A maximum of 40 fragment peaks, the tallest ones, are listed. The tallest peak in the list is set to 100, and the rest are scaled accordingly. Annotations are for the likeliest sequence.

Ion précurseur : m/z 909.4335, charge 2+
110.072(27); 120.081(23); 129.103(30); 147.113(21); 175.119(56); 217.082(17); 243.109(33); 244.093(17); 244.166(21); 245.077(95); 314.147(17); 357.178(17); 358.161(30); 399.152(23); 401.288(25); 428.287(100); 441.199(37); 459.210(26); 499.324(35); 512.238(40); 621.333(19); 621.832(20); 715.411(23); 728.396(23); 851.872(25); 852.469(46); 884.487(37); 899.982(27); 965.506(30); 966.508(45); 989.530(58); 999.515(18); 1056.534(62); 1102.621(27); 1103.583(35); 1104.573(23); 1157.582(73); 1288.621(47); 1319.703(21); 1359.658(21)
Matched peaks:
| m/z | ion |
|---|---|
| 147.113 | y1 |
| 428.287 | y4 |
| 499.324 | y5 |
| 728.396 | y7 |
| 884.487 | y9 |
| 999.515 | y10 |
| 1056.534 | y11 |
| 1157.582 | y12 |
| 1288.621 | y13 |
| 1359.658 | y14 |
| 245.077 | b2 |
| 358.161 | b3 |
| 459.210 | b4 |
| 129.103 | y1-H2O |
| 441.199 | b4-H2O |
| 512.238 | b5-H2O |
| 217.082 | a2 |
Top candidate: N[Deamidated]EITAMTGDGVNDAPALK, 99%
PTMs: deamidation on N1; Monoisotopic mass: 1816.8513 Da; Precursor error: +0.6 ppm; Share of listed intensity explained: 52%; From protein: Sarcoplasmic/endoplasmic reticulum calcium ATPase 3 (ATP2A3, Q93084); Protein positions: 695-712; Taxon: Homo sapiens; Observed mass: 1816.852 Da; Residues the ladder does not order: N1-E2, G10-V11, N12-D13, P15-L17

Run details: Derived from Homo sapiens. Recorded for this sample: material: bladder tissue; method: LC-MS/MS, Q Exactive HF. Fragmentation type: HCD.